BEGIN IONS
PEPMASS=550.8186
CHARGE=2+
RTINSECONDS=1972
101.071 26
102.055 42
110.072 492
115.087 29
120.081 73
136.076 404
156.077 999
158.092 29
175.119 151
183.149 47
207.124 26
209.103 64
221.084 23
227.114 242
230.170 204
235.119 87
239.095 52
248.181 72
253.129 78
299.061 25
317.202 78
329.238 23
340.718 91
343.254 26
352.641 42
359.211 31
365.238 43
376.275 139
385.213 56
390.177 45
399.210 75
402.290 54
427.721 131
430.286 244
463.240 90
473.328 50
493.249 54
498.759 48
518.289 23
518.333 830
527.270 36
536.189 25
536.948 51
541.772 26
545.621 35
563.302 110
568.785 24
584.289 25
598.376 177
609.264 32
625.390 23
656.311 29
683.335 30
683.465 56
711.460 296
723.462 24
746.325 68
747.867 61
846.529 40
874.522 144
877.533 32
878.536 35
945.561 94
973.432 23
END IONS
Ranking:
- [TMT6plex]-SIPALYAH [0.99]
Modified residues: a TMT 6/10/11-plex tag on the N-terminus | Error: -0.2 ppm | Explained intensity: 53% | Cleavages seen: 6 of 7 | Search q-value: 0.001 | Neutral mass: 1099.623 Da | Specificity: one end was not made by the enzyme | Order not fixed by the main ion series: P3-A4
Annotation: {"y1": 156.077, "y2": 227.114, "y3": 390.177, "b1": 317.202, "b2": 430.286, "b4": 598.376, "b5": 711.460, "b6": 874.522, "b7": 945.561, "y2-H2O": 209.103, "a2": 402.290, "a5": 683.465, "a6": 846.529, "imm H": 110.072, "imm Y": 136.076, "tag ion": 230.170}

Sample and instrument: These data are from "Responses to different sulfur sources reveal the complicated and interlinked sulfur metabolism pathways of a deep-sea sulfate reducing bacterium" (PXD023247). Sample: Oceanidesulfovibrio marinus. Experimental condition: run type: fraction series; strain: CS1; material: cells. Protein cleavage by trypsin. Which instrument and fragmentation? Q Exactive Plus and HCD.